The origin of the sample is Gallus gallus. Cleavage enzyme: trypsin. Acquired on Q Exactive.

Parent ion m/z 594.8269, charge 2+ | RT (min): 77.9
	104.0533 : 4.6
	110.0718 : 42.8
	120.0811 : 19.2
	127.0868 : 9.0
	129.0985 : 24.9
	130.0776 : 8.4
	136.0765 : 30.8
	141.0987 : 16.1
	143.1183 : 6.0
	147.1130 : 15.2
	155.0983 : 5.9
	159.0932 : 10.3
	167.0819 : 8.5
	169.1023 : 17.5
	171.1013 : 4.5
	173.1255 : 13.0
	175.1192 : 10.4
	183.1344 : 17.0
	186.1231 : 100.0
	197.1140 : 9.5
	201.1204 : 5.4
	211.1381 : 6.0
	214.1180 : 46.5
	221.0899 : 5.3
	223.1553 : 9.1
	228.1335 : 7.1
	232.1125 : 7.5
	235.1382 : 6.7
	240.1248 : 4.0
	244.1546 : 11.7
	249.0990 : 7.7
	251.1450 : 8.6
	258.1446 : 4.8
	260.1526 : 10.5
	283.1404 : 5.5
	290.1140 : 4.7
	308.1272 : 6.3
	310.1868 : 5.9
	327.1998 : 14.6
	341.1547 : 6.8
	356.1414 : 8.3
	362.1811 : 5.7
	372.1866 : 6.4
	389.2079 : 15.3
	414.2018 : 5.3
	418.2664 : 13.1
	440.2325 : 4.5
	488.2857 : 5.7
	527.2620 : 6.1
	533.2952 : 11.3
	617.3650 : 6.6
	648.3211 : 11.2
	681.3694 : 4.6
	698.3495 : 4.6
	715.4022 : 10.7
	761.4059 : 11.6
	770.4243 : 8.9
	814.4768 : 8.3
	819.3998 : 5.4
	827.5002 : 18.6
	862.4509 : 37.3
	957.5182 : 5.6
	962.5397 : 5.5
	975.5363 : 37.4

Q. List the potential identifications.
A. NVITLDN(+0.98)GTLK (confidence 99%)

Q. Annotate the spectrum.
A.
147.1130 → y1
418.2664 → y4
533.2952 → y5
648.3211 → y6
761.4059 → y7
862.4509 → y8
975.5363 → y9
214.1180 → b2
327.1998 → b3
258.1446 → y5-H2O++
957.5182 → y9-H2O
186.1231 → a2

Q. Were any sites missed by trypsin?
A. Zero.

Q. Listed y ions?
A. y1, y4, y5, y6, y7, y8 and y9.